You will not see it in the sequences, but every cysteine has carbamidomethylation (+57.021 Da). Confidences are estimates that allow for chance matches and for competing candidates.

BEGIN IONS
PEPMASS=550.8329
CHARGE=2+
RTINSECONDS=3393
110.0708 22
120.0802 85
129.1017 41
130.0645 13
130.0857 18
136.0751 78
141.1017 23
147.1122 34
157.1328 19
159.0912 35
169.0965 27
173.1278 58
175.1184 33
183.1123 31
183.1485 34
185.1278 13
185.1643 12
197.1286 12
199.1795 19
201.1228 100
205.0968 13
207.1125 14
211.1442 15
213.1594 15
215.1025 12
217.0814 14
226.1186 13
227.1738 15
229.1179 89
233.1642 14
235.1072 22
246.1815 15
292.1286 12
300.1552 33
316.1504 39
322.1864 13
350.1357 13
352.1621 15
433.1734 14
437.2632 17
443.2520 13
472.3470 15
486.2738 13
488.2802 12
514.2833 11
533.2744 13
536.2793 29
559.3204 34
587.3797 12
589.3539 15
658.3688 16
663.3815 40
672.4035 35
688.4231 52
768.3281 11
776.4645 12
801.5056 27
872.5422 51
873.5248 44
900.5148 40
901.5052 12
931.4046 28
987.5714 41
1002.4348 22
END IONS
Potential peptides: {"LDALTDLLVK": "99%"}
Monoisotopic mass: 1099.6489 Da; Error: +2.2 ppm; Matched intensity: 32%; Bond coverage: 8 of 9; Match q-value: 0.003; Precursor neutral mass: 1099.651 Da; Termini: one end was not made by the enzyme; Order not fixed by the main ion series: none
Peak annotations: y1-H2O+ at 129.1017, y1-NH3+ at 130.0857, y1+ at 147.1122, a2+ at 201.1228, b2+ at 229.1179, y2+ at 246.1815, b3+ at 300.1552, internal LTDL at 443.2520, y4+ at 472.3470, b5+ at 514.2833, y5+ at 587.3797, y6+ at 688.4231, y7+ at 801.5056, y8+ at 872.5422, y9+ at 987.5714

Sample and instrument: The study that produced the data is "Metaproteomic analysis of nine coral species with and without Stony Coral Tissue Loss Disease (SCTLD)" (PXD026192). Conditions of this sample: organism: Meandrina meandrites; material: coral nubbin (tissue with skeleton). Proteolysis: trypsin. Data acquired on Orbitrap Fusion Lumos.